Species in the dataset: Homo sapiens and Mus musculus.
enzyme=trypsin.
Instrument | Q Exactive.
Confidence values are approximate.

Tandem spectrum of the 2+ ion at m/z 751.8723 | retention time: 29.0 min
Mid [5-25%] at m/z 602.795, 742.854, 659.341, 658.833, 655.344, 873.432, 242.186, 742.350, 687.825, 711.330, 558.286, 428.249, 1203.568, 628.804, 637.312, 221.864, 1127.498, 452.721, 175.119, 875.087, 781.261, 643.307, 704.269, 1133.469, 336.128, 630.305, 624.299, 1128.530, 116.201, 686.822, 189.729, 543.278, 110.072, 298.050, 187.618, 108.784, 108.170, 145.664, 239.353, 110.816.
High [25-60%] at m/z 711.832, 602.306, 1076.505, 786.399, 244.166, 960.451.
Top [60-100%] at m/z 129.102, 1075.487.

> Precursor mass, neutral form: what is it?
1501.730 Da, which is the difference m/z − 1.00728 multiplied by 2.

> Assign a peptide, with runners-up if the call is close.
  GEIKDSSPSSSPSPK [99%]

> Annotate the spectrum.
y2 +PK (244.166), y6 (602.306), y8 +PS (786.399), y9 +S (873.432), y10 +S (960.451), y12 +KD (1203.568), y13++ +I (658.833), b4 (428.249), b5 +D (543.278), b6 +S (630.305), b11 (1075.487), y1-H2O (129.102), p-H2O++ (742.854)

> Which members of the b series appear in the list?
b4, b5, b6 and b11.

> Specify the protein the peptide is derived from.
Rab11 family-interacting protein 1 (RAB11FIP1, Q6WKZ4, Homo sapiens), residues 333 to 347.

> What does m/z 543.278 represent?
The ion observed at m/z 543.278 is b5. It represents the first 5 residues (GEIKD), charge 1+.